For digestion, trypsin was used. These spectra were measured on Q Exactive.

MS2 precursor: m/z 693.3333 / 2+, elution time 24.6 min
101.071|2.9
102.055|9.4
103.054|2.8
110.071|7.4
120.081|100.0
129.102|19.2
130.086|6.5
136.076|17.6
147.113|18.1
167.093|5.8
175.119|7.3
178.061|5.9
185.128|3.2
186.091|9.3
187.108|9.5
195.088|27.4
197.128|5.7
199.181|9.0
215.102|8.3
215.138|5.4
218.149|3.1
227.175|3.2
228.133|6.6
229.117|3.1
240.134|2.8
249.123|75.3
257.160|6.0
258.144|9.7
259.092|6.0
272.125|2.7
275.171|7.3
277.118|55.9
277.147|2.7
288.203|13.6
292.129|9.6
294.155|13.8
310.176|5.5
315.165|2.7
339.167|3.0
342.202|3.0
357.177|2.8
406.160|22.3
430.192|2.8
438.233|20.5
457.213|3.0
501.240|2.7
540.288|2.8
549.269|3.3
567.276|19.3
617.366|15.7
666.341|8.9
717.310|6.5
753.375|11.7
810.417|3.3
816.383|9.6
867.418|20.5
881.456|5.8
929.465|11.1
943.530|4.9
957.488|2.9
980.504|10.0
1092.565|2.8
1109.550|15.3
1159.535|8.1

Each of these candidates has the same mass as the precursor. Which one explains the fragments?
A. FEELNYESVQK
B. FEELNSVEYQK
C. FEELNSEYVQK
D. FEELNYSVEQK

Answer: B

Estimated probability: 99%
Annotation: imm Q (101.071), imm E (102.055), imm F (120.081), y(1)-H2O (129.102), y(1)-NH3 (130.086), imm Y (136.076), y(1) (147.113), internal SV (187.108), internal LN (228.133), internal VE (229.117), a(2) (249.123), y(2)-H2O (257.160), y(2)-NH3 (258.144), internal EE (259.092), y(2) (275.171), b(2) (277.118), internal YQ (292.129), internal LNS (315.165), b(3) (406.160), internal NSVE (430.192), y(3) (438.233), y(4)-H2O (549.269), y(4) (567.276), y(5) (666.341), y(6) (753.375), y(7) (867.418), y(8) (980.504), y(9) (1109.550)
Further peaks fit a co-eluting peptide: LADGVLVTDDNPR, charge 2, m/z 692.86; its peaks: y(1) (175.119), b(2) (185.128), b(4) (357.177), y(4) (501.240), y(6) (717.310), y(7) (816.383), y(8) (929.465)